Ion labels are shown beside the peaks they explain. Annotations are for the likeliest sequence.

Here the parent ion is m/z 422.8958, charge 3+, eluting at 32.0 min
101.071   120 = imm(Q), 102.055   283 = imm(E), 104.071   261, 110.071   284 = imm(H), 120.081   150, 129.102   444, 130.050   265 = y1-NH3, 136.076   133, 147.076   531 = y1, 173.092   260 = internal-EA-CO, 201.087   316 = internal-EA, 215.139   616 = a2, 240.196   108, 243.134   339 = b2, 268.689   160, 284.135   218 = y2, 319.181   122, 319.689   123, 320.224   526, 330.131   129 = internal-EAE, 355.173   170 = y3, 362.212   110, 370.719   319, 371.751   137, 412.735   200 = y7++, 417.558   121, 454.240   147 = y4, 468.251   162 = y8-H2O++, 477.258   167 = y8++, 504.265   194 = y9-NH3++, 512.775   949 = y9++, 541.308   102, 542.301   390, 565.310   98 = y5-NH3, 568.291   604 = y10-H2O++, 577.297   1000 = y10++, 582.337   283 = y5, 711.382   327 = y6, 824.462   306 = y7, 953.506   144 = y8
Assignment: IEAELEKVAHQ - 0.99
Mods: none
Calculated mass: 1265.6616 Da
Precursor error: +3.2 ppm
Bonds covered: 10 of 10
Source protein: Chromogranin-A (CHGA, P10645)
Protein positions: 440-450
Measured neutral mass: 1265.666 Da
Order taken from the database: none

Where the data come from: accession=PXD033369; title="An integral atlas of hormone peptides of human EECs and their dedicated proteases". This one is from Homo sapiens. Conditions of this sample: genotype: wild type. Enzyme field: none; sample not digested. Instrument of acquisition: Orbitrap Exploris 480.